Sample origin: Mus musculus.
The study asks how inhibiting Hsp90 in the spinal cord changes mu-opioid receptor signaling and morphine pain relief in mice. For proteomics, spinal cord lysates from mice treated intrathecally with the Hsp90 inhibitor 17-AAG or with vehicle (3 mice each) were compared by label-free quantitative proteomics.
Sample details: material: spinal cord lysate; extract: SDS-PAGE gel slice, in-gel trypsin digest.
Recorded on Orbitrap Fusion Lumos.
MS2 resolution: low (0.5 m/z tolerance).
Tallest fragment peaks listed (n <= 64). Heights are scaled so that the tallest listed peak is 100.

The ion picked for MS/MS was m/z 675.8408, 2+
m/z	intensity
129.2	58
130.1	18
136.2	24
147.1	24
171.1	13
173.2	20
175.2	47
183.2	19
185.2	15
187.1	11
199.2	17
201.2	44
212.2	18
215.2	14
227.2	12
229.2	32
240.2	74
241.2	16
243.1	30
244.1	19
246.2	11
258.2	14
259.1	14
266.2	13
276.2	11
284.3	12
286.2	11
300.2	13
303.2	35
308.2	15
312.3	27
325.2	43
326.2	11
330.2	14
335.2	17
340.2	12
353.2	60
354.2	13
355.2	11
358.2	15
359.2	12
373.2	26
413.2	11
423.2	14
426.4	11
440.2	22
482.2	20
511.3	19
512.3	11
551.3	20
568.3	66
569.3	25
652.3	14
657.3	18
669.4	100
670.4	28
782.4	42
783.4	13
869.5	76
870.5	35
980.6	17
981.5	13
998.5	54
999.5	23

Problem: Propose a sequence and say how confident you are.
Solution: [Gln->pyro-Glu]-QQIESLTGAHQR
Confidence: firm, 99%

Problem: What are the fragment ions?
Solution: 669.4 y6, 869.5 y8, 240.2 b2, 568.3 y5, 353.2 b3, 998.5 y9, 175.2 y1, 325.2 a3, 782.4 y7, 870.5 y8 13C, 303.2 y2, 670.4 y6 13C, 999.5 y9 13C, 440.2 y3, 551.3 b5-H2O or y5-NH3, 482.2 b4, 511.3 y4, 212.2 a2, 335.2 b3-H2O or y6++, 652.3 y6-NH3, 423.2 y3-NH3, 354.2 b3 13C, 286.2 y2-NH3

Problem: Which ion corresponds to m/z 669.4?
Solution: Ion: y6. m/z: 669.4. Corresponds to the last 6 residues (TGAHQR), charge 1+.